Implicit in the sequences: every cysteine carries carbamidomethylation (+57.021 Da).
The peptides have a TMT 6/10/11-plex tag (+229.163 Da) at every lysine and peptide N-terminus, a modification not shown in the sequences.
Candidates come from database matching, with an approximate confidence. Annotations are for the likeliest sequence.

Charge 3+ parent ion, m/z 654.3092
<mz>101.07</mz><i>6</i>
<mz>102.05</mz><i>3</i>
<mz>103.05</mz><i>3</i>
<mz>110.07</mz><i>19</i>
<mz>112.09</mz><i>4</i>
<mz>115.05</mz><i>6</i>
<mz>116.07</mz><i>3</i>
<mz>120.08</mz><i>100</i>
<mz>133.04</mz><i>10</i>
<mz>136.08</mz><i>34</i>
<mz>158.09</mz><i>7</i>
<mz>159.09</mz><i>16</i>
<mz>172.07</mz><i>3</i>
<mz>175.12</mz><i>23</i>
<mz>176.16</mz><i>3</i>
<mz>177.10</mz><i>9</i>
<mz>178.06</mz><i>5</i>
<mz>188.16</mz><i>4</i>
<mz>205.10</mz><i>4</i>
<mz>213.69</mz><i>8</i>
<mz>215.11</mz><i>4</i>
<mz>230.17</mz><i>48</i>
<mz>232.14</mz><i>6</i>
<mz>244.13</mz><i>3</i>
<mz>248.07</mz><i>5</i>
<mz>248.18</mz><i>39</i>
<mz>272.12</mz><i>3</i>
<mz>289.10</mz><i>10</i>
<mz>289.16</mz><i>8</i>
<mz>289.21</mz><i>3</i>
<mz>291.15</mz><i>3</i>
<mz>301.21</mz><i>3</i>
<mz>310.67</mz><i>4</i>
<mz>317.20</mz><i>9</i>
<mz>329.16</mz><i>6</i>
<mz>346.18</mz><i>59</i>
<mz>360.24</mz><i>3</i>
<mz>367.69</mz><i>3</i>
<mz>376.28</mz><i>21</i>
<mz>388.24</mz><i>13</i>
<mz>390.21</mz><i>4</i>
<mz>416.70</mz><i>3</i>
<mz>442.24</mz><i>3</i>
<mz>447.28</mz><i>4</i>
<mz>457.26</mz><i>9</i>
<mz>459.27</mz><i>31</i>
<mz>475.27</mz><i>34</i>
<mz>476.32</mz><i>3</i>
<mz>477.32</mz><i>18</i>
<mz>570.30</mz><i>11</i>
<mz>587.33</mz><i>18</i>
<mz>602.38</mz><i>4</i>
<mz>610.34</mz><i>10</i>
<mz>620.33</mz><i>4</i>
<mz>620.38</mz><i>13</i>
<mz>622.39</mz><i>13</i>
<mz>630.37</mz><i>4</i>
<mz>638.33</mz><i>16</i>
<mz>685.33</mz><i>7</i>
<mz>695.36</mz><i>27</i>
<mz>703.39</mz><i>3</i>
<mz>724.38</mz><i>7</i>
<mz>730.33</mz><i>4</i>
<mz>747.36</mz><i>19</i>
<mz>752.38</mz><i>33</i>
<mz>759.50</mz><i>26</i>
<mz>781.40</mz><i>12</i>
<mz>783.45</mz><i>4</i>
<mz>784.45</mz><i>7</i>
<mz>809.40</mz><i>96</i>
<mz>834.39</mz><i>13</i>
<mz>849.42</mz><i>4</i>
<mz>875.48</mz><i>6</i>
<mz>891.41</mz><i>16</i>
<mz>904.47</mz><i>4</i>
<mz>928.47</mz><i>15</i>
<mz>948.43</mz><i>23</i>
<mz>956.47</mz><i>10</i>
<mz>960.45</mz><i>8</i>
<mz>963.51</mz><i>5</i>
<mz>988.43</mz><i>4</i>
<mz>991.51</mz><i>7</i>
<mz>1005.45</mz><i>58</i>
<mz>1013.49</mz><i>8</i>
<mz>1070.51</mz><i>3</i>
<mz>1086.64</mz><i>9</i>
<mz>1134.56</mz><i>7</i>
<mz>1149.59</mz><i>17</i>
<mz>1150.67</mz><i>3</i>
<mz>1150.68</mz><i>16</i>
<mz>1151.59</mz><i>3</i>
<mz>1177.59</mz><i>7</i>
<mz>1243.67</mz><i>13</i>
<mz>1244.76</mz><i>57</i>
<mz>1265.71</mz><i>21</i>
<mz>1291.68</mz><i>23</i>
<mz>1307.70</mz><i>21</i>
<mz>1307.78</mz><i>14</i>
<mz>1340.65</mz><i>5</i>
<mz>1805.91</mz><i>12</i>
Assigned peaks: 175.12 is y1 +R, 232.14 is y2 +G, 289.16 is y3 +G, 346.18 is y4 +G, 459.27 is y5 +L, 587.33 is y6 +Q, 747.36 is y7 +C, 834.39 is y8 +S, 891.41 is y9 +G, 948.43 is y10 +G, 1005.45 is y11 +G, 317.20 is b1 +S, 388.24 is b2 +A, 475.27 is b3 +S, 638.33 is b4 +Y, 695.36 is b5 +G, 752.38 is b6 +G, 809.40 is b7 +G, 956.47 is b8 +F, 1013.49 is b9 +G, 1070.51 is b10 +G, 158.09 is y1-NH3, 215.11 is y2-NH3, 329.16 is y4-NH3, 442.24 is y5-NH3, 570.30 is y6-NH3, 730.33 is y7-NH3, 988.43 is y11-NH3, 457.26 is b3-H2O, 620.33 is b4-H2O, 289.21 is a1, 360.24 is a2, 447.28 is a3, 610.34 is a4, 724.38 is a6, 781.40 is a7, 928.47 is a8, 115.05 is int GG, 172.07 is int GGG, 177.10 is int GF-CO, 205.10 is int GF, 248.07 is int SC, 289.10 is int CQ, 101.07 is Imm-Q, 112.09 is Imm-R-NH3, 120.08 is Imm-F, 133.04 is Imm-C(cam), 136.08 is Imm-Y, 230.17 is cleaved tag
Putative IDs: {"SASYGGGFGGGSCQLGGGR": "almost certain"}
Modified residues: only the fixed ones | Elemental formula: C78[13C]4H126N25[15N]O28S | Precursor mass error: -0.1 ppm | Bond coverage: 18 of 18 | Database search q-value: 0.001 | From protein: Keratin, type I cytoskeletal 13 (KRT13, P13646) | Protein's organism: Homo sapiens | Cleavage: one end was not made by the enzyme | Order not fixed by the main ion series: none

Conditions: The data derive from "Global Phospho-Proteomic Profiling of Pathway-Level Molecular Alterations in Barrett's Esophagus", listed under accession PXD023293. The biological source of the sample is Homo sapiens. Recorded for this sample: material: esophageal biopsy; multiplexed: Barrett's esophagus, paired adjacent normal and non-Barrett's control biopsies. The digesting enzyme was trypsin. MS used: Q Exactive HF-X. Where isotope peaks gave a fragment's charge, it was converted to its singly charged m/z.